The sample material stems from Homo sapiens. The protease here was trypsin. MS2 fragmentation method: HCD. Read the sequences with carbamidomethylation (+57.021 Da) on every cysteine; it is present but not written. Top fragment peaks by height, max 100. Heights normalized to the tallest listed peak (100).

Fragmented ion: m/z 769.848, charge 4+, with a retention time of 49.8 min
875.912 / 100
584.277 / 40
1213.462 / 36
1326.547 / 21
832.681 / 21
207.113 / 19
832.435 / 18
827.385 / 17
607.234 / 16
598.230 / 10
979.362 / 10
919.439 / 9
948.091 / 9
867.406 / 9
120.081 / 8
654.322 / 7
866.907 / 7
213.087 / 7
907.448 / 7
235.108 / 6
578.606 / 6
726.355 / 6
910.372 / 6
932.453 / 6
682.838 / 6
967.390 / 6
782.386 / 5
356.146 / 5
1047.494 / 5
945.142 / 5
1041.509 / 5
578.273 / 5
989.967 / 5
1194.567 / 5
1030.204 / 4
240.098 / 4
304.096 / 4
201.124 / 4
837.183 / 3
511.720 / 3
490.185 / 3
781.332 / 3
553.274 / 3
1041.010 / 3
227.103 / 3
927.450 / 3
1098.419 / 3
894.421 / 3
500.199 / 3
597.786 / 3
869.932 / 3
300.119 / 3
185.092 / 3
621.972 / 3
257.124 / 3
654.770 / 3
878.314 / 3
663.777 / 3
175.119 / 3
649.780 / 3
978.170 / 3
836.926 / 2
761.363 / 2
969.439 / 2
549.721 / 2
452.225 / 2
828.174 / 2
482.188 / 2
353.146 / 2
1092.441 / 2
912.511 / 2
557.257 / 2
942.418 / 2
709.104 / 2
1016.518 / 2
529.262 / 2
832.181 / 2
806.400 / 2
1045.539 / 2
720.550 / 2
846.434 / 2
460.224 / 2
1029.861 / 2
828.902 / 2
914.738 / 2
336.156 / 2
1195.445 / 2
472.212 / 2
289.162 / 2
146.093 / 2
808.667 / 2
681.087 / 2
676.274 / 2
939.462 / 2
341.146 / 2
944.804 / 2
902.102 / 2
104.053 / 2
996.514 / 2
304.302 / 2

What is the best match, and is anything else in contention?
{"SFTCREEGMDLPDSSGLFQHQTTYNR": "near certain"}

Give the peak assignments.
imm. M: 104.053
imm. F: 120.081
y1: 175.119
internal-PD-CO: 185.092
a2: 207.113
internal-PD: 213.087
b2: 235.108
y2: 289.162
internal-PDS: 300.119
internal-GMD: 304.096
b3: 336.156
y3: 452.225
y7 2+: 460.224
internal-REEG: 472.212
b9 2+: 549.721
y4: 553.274
internal-PDSSGL: 557.257
y15 3+: 584.277
y9 2+: 597.786
b10-H2O 2+: 598.230
b10 2+: 607.234
y16 3+: 621.972
y5: 654.322
b11-H2O 2+: 654.770
b11 2+: 663.777
y11 2+: 682.838
y12 2+: 726.355
y13-NH3 2+: 761.363
b6: 781.332
y6: 782.386
y14 2+: 827.385
y15-H2O 2+: 866.907
y15-NH3 2+: 867.406
y15 2+: 875.912
b7: 910.372
y7: 919.439
y16 2+: 932.453
y24 3+: 948.091
b8: 967.390
y17 2+: 989.967
y8: 1047.494
y9: 1194.567
b10-H2O: 1195.445
b10: 1213.462
b11: 1326.547

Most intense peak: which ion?
Assignment for m/z 875.912: y15 2+, i.e. the last 15 residues (PDSSGLFQHQTTYNR), charge 2+.